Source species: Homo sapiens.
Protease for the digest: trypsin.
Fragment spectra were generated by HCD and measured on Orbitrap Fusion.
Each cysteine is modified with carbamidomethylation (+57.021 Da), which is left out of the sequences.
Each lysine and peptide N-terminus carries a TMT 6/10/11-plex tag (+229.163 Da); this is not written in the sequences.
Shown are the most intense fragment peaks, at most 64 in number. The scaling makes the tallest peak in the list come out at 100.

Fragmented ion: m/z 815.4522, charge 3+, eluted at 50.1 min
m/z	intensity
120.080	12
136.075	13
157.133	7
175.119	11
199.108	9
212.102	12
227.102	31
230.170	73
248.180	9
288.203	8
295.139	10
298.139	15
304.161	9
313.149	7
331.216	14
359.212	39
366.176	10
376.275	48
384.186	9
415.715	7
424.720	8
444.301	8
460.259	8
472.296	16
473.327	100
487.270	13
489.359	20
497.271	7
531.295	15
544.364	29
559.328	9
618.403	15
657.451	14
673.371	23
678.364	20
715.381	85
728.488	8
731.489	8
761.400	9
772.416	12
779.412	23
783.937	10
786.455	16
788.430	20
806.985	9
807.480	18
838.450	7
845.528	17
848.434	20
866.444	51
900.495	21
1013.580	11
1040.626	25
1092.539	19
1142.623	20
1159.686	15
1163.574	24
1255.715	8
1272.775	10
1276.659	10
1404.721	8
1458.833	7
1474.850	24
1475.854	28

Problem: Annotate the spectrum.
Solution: 376.28 is y1+ +K | 473.33 is y2+ +P | 544.36 is y3+ +A | 657.45 is y4+ +L | 728.49 is y5+ +A | 472.30 is y8++ +GGT | 1040.63 is y9+ +P | 331.22 is b1+ +T | 460.26 is b2+ +E | 531.30 is b3+ +A | 678.36 is b4+ +F | 779.41 is b5+ +T | 866.44 is b6+ +S | 1092.54 is b8+ +PE | 1163.57 is b9+ +A | 1276.66 is b10+ +L | 1404.72 is b11+ +Q | 761.40 is b5-H2O+ | 848.43 is b6-H2O+ | 838.45 is a6+ | 212.10 is int. PGG | 298.14 is int. PEA | 313.15 is int. PGGT | 384.19 is int. PGGTA | 497.27 is int. PGGTAL | 120.08 is imm F | 230.17 is intact tag

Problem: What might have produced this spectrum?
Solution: {"TEAFTSPEALQPGGTALAPK": 0.99}

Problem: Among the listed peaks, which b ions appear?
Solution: b1, b2, b3, b4, b5, b6, b8, b9, b10 and b11.

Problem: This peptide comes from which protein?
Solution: Retinoic acid-induced protein 1 (RAI1, Q7Z5J4), residues 1426 to 1445.